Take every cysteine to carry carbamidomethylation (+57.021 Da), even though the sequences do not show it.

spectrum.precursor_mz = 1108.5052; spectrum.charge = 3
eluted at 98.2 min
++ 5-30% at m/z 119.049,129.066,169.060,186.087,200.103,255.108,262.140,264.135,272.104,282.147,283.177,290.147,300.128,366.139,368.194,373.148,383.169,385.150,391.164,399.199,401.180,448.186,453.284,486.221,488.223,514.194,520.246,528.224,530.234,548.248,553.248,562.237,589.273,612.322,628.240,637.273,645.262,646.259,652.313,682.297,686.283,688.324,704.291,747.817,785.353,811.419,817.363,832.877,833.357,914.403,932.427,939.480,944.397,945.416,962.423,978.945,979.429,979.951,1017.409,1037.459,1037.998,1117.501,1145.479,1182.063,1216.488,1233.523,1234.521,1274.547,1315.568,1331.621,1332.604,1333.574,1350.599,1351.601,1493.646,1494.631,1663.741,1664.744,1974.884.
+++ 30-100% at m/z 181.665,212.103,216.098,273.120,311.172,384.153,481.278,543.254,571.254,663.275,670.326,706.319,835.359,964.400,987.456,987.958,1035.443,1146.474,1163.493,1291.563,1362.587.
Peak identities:
m/z 186.09: internal-GQ
m/z 200.10: y3²⁺
m/z 212.10: internal-PN
m/z 216.10: b2
m/z 255.11: b3-H2O
m/z 262.14: y2
m/z 273.12: b3
m/z 311.17: internal-VPN
m/z 368.19: internal-PNVG
m/z 383.17: b4-H2O
m/z 384.15: b4-NH3
m/z 391.16: internal-QFD
m/z 399.20: y3
m/z 401.18: b4
m/z 448.19: internal-GQFD
m/z 481.28: internal-PNVGL
m/z 530.23: b5-H2O
m/z 543.25: y5
m/z 548.25: b5
m/z 612.32: internal-PNVGLM
m/z 637.27: y11-H2O²⁺
m/z 645.26: b6-H2O
m/z 663.28: b6
m/z 706.32: y6
m/z 835.36: y7
m/z 962.42: b9
m/z 964.40: y8
m/z 978.95: y18-NH3²⁺
m/z 987.46: y18²⁺
m/z 987.96: y18²⁺ M+1
m/z 1035.44: y9
m/z 1145.48: y10-H2O
m/z 1146.47: y10-NH3
m/z 1163.49: y10
m/z 1233.52: b12-H2O
m/z 1234.52: b12-H2O M+1
m/z 1291.56: y11
m/z 1332.60: b13-H2O
m/z 1333.57: b13-NH3
m/z 1350.60: b13
m/z 1351.60: b13 M+1
m/z 1362.59: y12
m/z 1493.65: y13
m/z 1663.74: y15
m/z 1664.74: y15 M+1
Candidate peptides: {"TNGQFDPTTMGTVPNVGLMAQQAEEYGSHDK": "99%"}
Mods: none | Calculated mass: 3322.4871 Da | Matched intensity: 62% | Bonds covered: 19 of 30 | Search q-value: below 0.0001 | Order taken from the database: T1-N2, P7-T9, M10-V13, P14-V16, G17-L18, G27-S28, D30-K31

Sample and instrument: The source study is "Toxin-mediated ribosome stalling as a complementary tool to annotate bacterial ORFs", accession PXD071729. The sample was taken from Mycobacterium tuberculosis H37Rv. Digestion: trypsin. MS instrument: Orbitrap Eclipse.